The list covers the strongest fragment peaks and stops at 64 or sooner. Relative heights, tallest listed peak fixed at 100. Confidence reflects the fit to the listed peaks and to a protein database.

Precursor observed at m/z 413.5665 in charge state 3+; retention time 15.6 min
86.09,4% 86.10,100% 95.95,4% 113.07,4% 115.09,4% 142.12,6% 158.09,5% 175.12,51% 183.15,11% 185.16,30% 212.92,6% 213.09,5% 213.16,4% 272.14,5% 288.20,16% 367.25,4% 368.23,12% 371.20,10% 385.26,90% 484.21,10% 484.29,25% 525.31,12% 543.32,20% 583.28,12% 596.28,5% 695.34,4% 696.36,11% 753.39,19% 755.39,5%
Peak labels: Imm-L/I at 86.10, y3 at 385.26, y1 at 175.12, a2 at 185.16, b4 at 484.29, y5 at 543.32, b7 at 753.39, y2 at 288.20, y5-H2O at 525.31, y3-NH3 at 368.23, int RDPD at 484.21, int VRD at 371.20, int RD at 272.14, int DP at 213.09, y1-NH3 at 158.09, b2 at 213.16, y3-H2O at 367.25
Candidates, best first:
  LVRDPDGTPIR | high
Modified residues: none; Formula: C53H91N17O17; Calculated mass: 1237.6779 Da; Mass error: -0.2 ppm; Intensity explained: 85%; Bonds covered: 7 of 10; Measured neutral mass: 1237.678 Da

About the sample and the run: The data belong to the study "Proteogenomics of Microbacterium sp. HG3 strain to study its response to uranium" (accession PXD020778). Sampled organism(s): Microbacterium sp. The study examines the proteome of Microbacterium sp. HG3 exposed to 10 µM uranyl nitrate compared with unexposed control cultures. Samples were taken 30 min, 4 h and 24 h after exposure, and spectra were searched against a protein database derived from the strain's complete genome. Conditions of this sample: strain: HG3. The enzyme used for digestion was trypsin. Data acquired on Q Exactive HF.